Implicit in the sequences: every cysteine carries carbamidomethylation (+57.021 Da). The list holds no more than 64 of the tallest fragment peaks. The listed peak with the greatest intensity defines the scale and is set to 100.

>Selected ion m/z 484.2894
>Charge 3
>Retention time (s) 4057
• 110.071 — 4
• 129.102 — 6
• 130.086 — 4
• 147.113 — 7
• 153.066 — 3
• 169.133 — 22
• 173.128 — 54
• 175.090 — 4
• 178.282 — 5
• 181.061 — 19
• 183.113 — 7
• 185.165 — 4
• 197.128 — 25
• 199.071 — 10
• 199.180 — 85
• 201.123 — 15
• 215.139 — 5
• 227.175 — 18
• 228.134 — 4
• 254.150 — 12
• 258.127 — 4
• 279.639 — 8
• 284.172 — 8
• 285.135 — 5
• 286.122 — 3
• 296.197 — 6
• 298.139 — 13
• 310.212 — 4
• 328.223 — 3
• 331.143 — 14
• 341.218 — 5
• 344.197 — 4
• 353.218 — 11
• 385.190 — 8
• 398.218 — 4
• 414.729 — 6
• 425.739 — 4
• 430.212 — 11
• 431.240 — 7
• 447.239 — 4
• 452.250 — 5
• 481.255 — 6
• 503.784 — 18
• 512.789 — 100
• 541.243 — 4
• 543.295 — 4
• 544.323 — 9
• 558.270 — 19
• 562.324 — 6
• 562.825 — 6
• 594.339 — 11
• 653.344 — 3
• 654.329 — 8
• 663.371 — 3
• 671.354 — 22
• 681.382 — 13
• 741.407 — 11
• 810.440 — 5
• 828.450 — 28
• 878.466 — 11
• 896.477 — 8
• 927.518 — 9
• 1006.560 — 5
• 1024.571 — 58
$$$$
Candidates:
- IITVPVFHLFHK	99%
Theoretical neutral mass: 1449.8496 Da
Mass error: -2.3 ppm
Share of listed intensity explained: 68%
Bonds covered: 10 of 11
Protein's organism: Homo sapiens
Neutral mass: 1449.846 Da
Stretches of unproven order: none
Fragment assignments: imm. H (110.071), y1-18 (129.102), y1-17 (130.086), y1 (147.113), internal VP-28 (169.133), internal TV-28 (173.128), internal TV-18 (183.113), internal VP (197.128), a2 (199.180), internal TV (201.123), internal IT (215.139), b2 (227.175), y2 (284.172), internal FH (285.135), internal VPV (296.197), b3-18 (310.212), b3 (328.223), internal PVF (344.197), internal FHL (398.218), y6(2+) (414.729), y3 (431.240), internal PVFH (481.255), y8(2+) (512.789), y4 (544.323), y9(2+) (562.324), y9(2+) iso1 (562.825), internal PVFHL (594.339), y5 (681.382), internal PVFHLF (741.407), y6 (828.450), y7 (927.518), y8 (1024.571)

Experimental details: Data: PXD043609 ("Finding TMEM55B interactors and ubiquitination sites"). Source species: Homo sapiens. The protease used was trypsin. The peptide ions were fragmented by HCD; the mass spectrometer was Orbitrap Fusion Lumos.